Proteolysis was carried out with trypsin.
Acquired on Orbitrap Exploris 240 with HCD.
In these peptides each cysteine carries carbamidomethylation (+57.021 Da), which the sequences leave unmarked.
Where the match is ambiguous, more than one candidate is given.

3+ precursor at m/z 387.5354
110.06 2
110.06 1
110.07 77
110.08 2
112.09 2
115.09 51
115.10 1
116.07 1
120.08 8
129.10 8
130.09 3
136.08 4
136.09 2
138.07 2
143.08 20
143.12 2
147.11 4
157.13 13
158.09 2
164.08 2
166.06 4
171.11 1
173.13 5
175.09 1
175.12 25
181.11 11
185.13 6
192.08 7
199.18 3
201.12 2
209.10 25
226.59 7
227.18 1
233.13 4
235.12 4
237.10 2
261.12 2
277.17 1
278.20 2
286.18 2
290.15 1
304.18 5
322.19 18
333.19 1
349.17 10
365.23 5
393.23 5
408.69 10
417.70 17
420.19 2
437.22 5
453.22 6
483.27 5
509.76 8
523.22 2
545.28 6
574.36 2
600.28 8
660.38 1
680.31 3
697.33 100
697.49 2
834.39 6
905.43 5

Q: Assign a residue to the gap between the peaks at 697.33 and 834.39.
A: They sit 137.06 apart, and that matches histidine (H) (residue mass 137.06).

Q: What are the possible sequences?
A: AALAHPYFDR
Confidence in the match: 0.99

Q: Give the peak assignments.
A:
| m/z | ion |
|---|---|
| 697.33 | y5 |
| 110.07 | imm H |
| 115.09 | a2 |
| 209.10 | internal AH |
| 175.12 | y1 |
| 143.08 | b2 |
| 322.19 | internal LAH |
| 417.70 | y6^2 |
| 157.13 | internal AL-CO |
| 181.11 | internal AH-CO |
| 349.17 | y5^2 |
| 408.69 | y6-H2O^2 |
| 600.28 | y4 |
| 120.08 | imm F |
| 509.76 | y8^2 |
| 185.13 | internal AL |
| 834.39 | y6 |
| 545.28 | y9^2 |
| 453.22 | y7^2 |
| 905.43 | y7 |
| 393.23 | internal ALAH |
| 437.22 | y3 |
| 136.08 | imm Y |
| 235.12 | internal HP |
| 233.13 | internal PY-CO |
| 680.31 | y5-NH3 |
| 261.12 | internal PY |
| 112.09 | imm R-NH3 |
| 420.19 | y3-NH3 |
| 523.22 | internal PYFD |
| 158.09 | y1-NH3 |
| 290.15 | y2 |

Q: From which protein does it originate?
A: Serine/threonine-protein kinase STN7, chloroplastic (STN7, Q9S713), residues 445 to 454; the same sequence is also encoded elsewhere (other genes: 1).

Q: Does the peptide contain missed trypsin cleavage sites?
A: No site was missed.

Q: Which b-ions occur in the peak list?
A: b2.

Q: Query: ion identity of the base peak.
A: The peak at m/z 697.33 is y5: the last 5 residues (PYFDR), charge 1+.